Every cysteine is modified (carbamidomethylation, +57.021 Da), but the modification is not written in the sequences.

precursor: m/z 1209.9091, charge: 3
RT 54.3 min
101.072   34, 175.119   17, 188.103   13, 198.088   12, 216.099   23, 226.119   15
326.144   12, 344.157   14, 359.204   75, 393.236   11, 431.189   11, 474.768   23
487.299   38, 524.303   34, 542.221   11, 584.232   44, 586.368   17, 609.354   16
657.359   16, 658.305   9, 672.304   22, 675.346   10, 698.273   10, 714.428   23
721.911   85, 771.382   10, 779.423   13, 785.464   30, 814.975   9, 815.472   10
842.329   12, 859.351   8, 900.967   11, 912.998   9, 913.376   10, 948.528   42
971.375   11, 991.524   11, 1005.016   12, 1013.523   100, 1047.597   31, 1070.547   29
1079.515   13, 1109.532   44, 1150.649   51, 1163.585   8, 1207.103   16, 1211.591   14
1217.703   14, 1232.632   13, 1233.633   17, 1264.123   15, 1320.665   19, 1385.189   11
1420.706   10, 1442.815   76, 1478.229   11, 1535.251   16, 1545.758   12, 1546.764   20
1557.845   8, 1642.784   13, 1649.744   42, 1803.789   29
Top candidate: NTQSENNAELNSWNPQNEDPQGIVYAQVKPSR
Confidence in the match: secure, 99%
Modified residues: none; Elemental formula: C153H235N47O56; Precursor mass error: +1.9 ppm; Share of listed intensity explained: 71%; Bonds covered: 23 of 31; Neutral mass: 3626.705 Da; Order not fixed by the main ion series: N1-T2, E5-N7, P15-Q16, N17-E18, P20-Q21, G22-I23, P30-S31
Peak identities: 101.07 imm Q, 175.12 y1, 188.10 a2, 198.09 b2-18, 216.10 b2, 226.12 internal PQ, 326.14 b3-18, 344.16 b3, 359.20 y3, 393.24 y7^2, 431.19 b4, 474.77 y8^2, 487.30 y4, 524.30 y9^2, 542.22 b5-18, 584.23 internal PQNED, 586.37 y5, 609.35 y11^2, 714.43 y6, 721.91 y13^2, 779.42 y14^2, 785.46 y7, 842.33 b8-17, 859.35 b8, 900.97 y16^2, 948.53 y8, 971.38 b9-17, 1005.02 y18-17^2, 1013.52 y18^2, 1047.60 y9, 1070.55 y19^2, 1163.59 y20^2, 1207.10 y21^2, 1217.70 y11, 1264.12 y22^2, 1320.67 y23^2, 1385.19 y24^2, 1420.71 y25^2, 1442.82 y13, 1557.85 y14, 1642.78 y29^2

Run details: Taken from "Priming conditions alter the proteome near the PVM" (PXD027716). The sample material stems from Mus musculus. Sample details: strain: T. gondii ME49 expressing GFP and luciferase; material: bone marrow-derived dendritic cells; treatment: Toxoplasma gondii infection; time: 2 h post-infection. Protein cleavage by trypsin. Fragmentation by HCD; spectra measured on Q Exactive HF.